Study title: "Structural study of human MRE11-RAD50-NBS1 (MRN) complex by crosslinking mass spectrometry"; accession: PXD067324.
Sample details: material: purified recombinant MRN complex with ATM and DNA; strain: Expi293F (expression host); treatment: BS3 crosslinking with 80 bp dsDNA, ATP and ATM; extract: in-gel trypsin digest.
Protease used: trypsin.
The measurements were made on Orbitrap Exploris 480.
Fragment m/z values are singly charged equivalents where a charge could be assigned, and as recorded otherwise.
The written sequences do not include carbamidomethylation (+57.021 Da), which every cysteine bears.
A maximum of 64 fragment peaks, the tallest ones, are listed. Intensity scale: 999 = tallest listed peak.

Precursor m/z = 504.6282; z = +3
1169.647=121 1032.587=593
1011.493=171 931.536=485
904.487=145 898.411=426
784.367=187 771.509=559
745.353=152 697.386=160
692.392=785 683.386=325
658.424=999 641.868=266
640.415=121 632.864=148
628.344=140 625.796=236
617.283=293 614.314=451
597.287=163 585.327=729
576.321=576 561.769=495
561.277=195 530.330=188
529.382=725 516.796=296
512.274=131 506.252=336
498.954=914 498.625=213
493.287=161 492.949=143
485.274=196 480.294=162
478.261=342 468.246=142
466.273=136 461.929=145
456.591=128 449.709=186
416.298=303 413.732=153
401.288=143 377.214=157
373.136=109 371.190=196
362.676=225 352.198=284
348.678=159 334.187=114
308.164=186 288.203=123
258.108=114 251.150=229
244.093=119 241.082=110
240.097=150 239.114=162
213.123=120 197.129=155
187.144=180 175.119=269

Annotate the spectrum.
416.298: y3
529.382: y4
658.424: y5
771.509: y6
931.536: y7
466.273: y7++
1032.587: y8
516.796: y8++
1169.647: y9
585.327: y9++
641.868: y10++
692.392: y11++
461.929: y11+++
480.294: b4
371.190: b6++
683.386: b11++
640.415: y5-H2O
576.321: y9-H2O++
632.864: y10-H2O++
213.123: b2-NH3
362.676: b6-NH3++
498.625: p-H2O+++
498.954: p-NH3+++
239.114: internal HT
251.150: internal LH
334.187: internal TLH-H2O
352.198: internal TLH

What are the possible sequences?
KTLHTCLELLRK
P(correct): 99%